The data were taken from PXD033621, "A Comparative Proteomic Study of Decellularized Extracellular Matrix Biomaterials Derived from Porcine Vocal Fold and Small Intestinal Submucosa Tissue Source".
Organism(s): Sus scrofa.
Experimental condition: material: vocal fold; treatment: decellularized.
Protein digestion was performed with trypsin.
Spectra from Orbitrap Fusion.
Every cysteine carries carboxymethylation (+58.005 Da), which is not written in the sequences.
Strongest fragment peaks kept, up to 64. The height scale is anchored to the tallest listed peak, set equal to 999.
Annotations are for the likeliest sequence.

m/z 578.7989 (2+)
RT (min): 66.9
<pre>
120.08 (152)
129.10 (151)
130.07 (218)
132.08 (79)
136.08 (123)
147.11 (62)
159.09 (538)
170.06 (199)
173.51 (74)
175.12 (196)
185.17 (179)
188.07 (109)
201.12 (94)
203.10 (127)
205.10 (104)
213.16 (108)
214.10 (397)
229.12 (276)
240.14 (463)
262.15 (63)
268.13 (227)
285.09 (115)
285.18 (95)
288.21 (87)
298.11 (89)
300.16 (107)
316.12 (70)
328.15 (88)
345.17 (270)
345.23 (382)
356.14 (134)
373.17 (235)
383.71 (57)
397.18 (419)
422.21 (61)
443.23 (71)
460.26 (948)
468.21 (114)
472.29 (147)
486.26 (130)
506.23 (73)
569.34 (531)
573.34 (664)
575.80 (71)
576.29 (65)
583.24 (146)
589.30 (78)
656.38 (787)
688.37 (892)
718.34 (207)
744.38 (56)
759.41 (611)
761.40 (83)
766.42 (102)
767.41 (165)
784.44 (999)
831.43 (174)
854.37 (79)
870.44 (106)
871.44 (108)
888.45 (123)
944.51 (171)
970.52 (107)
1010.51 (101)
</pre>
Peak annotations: 784.44 is y7+ | 656.38 is y6+ | 159.09 is Imm-W | 569.34 is y5+ | 345.17 is a2+ | 373.17 is b2+ | 175.12 is y1+ | 767.41 is y7-NH3+ | 472.29 is y4+ | 970.52 is y8+ | 766.42 is y7-H2O+ | 285.18 is y5++ | 262.15 is y2+ | 383.71 is y7-H2O++
Best candidate: WWQSPPLSR (confident)
Precursor mass error: +0.6 ppm | Cleavages seen: 7 of 8 | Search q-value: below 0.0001 | Order taken from the database: P6-L7